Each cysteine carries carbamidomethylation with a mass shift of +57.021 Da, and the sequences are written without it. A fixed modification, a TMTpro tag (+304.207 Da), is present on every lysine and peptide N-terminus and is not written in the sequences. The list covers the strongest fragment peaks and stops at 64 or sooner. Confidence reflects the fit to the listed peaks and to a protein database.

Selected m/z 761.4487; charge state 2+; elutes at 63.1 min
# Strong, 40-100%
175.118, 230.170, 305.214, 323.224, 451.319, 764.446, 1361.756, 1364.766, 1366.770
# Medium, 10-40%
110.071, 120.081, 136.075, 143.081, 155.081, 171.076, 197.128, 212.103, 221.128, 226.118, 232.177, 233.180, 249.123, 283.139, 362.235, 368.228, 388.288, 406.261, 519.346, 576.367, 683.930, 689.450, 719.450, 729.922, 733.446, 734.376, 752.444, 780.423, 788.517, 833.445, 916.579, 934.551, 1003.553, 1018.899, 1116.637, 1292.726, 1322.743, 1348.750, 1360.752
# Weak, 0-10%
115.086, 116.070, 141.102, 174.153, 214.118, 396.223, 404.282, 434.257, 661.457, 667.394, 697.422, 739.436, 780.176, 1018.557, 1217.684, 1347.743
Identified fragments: y1 +R = 175.118; y7 = 734.376; y8 +V = 833.445; y10 +GI = 1003.553; y11 +L = 1116.637; b1 +T = 406.261; b2 +L = 519.346; b3 +G = 576.367; b4 +I = 689.450; b5 +V = 788.517; b7 +GA = 916.579; a4 = 661.457; p-H2O^2+ = 752.444; whole tag = 305.214
Candidates, best first:
- TLGIVGATTTQR (0.99)
Modifications: only the fixed ones
Formula: C59[13C]7H117N17[15N]2O21
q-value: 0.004
Organism: Homo sapiens
Specificity: one end was not made by the enzyme
Residues whose order the peaks leave open: G6-A7, T8-Q11

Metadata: Sample from Homo sapiens. The digest was prepared with trypsin. For these measurements the instrument was Orbitrap Exploris 480 and fragmentation was done by HCD.